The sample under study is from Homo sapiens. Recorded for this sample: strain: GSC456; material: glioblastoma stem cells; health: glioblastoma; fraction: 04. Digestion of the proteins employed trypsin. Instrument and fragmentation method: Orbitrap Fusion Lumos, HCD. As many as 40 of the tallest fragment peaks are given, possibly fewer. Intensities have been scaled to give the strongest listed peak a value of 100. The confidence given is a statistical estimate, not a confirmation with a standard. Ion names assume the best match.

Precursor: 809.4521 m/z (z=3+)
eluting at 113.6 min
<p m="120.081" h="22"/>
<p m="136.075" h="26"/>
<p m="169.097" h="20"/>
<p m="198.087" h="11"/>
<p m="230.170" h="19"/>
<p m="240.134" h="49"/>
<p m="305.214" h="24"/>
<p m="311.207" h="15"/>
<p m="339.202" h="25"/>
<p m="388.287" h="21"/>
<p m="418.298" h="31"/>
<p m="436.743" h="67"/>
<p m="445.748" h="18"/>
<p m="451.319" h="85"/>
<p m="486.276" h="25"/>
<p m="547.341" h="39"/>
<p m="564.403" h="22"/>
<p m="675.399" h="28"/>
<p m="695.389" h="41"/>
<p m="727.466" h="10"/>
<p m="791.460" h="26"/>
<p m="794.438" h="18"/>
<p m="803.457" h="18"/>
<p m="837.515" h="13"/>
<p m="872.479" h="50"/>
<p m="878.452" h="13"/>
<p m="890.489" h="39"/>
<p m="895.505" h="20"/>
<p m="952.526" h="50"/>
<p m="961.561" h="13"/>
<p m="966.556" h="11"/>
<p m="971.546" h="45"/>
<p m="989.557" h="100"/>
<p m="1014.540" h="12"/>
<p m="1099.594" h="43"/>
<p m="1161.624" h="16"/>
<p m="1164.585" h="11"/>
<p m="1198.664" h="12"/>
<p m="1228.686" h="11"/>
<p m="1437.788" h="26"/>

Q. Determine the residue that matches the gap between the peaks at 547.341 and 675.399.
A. Spacing 128.058 -> glutamine (Q), residue mass 128.059.

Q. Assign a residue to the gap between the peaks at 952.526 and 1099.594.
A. A residue mass of 147.068, that of phenylalanine (F), matches the observed gap of 147.068.

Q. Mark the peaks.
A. imm. F at 120.081, internal PA at 169.097, internal PAA at 240.134, intact tag at 305.214, internal VPAA at 339.202, b1 at 418.298, b2 at 547.341, b3 at 675.399, y3 at 695.389, b4 at 803.457, b5-H2O at 872.479, b5 at 890.489, y5 at 895.505, y6 at 952.526, a6 at 961.561, b6-H2O at 971.546, b6 at 989.557, y7 at 1099.594, y8 at 1198.664, b9 at 1228.686, y11 at 1437.788

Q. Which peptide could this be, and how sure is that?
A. [TMTpro]-LEQQSVPAAVFGSLK[TMTpro]ED - firm, 99%

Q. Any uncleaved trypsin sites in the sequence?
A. 1 left uncut: after K15.

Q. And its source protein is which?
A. Pre-mRNA-splicing factor SYF1 (XAB2, Q9HCS7), residues 839 to 855.